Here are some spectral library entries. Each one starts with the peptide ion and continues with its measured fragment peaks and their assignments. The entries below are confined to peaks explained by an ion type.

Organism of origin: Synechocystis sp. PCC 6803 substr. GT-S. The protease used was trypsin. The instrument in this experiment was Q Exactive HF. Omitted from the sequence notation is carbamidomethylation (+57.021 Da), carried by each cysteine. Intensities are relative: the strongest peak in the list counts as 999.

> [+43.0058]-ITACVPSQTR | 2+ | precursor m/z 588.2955
84.045 58 = imm. Q-NH3; 86.097 999 = imm. L/I;
129.102 695 = a1; 133.043 184 = imm. C(cam);
155.081 197 = TA-H2O internal; 157.097 597 = b1;
158.092 113 = y1-NH3; 173.092 129 = TA internal;
175.119 516 = y1; 197.129 71 = VP internal;
232.075 135 = AC internal; 232.111 63 = CV-CO internal;
240.134 562 = b2-H2O; 258.144 333 = b2;
260.105 55 = CV internal; 311.171 486 = b3-H2O;
329.182 338 = b3; 331.143 56 = ACV internal;
333.122 137 = TAC internal; 570.294 63 = y5-H2O;
571.286 195 = y5-NH3; 687.378 632 = y6;
772.372 54 = b7; 847.407 766 = y7;
918.446 420 = y8; 1019.491 460 = y9
Probability correct: 0.90